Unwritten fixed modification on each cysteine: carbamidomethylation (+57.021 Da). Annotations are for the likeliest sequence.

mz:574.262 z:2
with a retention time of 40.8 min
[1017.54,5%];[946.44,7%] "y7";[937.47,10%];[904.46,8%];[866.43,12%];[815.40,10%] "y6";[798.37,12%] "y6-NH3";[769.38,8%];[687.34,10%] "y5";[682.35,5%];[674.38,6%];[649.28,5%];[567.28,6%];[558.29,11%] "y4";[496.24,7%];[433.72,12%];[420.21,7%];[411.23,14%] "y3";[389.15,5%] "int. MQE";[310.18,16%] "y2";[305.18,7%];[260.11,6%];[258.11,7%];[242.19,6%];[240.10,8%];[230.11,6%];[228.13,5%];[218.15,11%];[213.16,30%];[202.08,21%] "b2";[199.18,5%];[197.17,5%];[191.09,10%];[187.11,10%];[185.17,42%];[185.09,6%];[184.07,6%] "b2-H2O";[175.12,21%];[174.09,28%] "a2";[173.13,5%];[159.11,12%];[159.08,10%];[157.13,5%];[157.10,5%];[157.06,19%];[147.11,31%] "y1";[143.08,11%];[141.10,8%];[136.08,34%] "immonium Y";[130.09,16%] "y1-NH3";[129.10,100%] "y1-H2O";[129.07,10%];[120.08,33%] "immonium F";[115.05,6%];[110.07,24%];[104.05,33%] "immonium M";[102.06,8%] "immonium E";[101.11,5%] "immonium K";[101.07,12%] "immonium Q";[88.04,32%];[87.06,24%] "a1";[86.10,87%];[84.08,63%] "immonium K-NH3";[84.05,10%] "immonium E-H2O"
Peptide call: NSMQEFTYK
Estimated confidence: 99%
Mods: none; Matched intensity: 50%; Cleavages seen: 7 of 8; Protein: Exported protein (KsCSTR_00790, Q1PV57); Observed mass: 1146.509 Da; Order not fixed by the main ion series: N1-S2

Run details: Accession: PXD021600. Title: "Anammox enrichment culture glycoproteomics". Species listed for the study: Candidatus Kuenenia stuttgartensis and Candidatus Brocadia sapporoensis. Sample details: material: enrichment culture biomass. The sample was digested using trypsin. Spectra were recorded on Q Exactive using HCD fragmentation.